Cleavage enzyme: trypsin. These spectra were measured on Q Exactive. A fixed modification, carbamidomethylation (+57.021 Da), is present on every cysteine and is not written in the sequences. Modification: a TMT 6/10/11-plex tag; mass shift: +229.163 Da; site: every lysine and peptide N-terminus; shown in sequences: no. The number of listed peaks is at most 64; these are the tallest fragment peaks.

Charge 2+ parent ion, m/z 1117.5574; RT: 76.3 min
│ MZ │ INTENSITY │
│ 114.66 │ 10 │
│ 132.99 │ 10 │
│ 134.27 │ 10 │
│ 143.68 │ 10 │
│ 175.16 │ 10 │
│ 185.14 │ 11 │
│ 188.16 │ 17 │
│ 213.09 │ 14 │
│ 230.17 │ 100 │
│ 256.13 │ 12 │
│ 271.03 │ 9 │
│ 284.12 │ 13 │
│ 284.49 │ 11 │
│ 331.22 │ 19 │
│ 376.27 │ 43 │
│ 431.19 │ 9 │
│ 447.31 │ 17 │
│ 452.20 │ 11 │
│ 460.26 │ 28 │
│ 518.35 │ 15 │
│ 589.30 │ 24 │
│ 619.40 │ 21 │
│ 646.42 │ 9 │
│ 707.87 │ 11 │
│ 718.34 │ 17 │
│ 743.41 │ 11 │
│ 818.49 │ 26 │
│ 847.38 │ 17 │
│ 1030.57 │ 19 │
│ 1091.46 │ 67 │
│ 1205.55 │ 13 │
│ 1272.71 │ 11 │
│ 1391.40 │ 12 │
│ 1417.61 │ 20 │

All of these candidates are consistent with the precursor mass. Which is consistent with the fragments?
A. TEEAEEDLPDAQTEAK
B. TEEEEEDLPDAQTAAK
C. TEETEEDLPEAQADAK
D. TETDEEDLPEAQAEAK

Select B (TEEEEEDLPDAQTAAK). Number of matched b and y ions: 5 for A, 12 for B, 5 for C and 4 for D.

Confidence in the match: 0.99
Peak labels:
213.09,int(PD)
230.17,cleaved tag
284.12,int(PDA)
331.22,b(1)
376.27,y(1)
447.31,y(2)
460.26,b(2)
518.35,y(3)
589.30,b(3)
619.40,y(4)
718.34,b(4)
818.49,y(6)
847.38,b(5)
1030.57,y(8)
1091.46,b(7)